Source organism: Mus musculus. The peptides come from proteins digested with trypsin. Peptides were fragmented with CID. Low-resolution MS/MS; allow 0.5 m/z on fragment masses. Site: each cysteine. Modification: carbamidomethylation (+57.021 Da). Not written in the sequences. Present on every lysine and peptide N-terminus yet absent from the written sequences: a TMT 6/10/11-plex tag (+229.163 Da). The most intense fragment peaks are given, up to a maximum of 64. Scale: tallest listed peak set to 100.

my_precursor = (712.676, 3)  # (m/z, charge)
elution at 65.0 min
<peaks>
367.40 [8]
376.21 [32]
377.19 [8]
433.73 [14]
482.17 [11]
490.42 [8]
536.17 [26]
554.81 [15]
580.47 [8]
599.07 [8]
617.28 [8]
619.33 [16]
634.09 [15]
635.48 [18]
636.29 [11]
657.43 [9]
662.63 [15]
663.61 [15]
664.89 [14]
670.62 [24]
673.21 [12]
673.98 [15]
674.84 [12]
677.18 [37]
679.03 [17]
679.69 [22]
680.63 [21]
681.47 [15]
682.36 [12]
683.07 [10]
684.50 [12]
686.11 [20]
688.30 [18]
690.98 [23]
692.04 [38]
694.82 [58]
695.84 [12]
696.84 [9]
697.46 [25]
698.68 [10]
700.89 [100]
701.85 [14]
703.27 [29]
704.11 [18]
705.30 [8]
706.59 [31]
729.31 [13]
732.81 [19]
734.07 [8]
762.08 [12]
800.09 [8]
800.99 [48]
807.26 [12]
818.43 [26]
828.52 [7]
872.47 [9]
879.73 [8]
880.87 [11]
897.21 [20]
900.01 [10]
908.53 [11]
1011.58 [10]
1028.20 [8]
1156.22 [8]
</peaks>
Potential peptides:
#1 FLDYEMQNSNECK: 99%
Molecular formula: C86[13C]8H144N20[15N]2O30S2; Matched intensity: 20%; Backbone bonds with an ion: 6 of 12; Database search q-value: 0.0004
Fragment annotation: 376.21 [y1], 433.73 [y5++], 490.42 [b2 or y6++], 536.17 [y2], 554.81 [y7++], 706.59 [prec-H2O+++], 800.99 [b11++], 880.87 [b12++ or y12++], 897.21 [b5], 1028.20 [b6], 1156.22 [b7]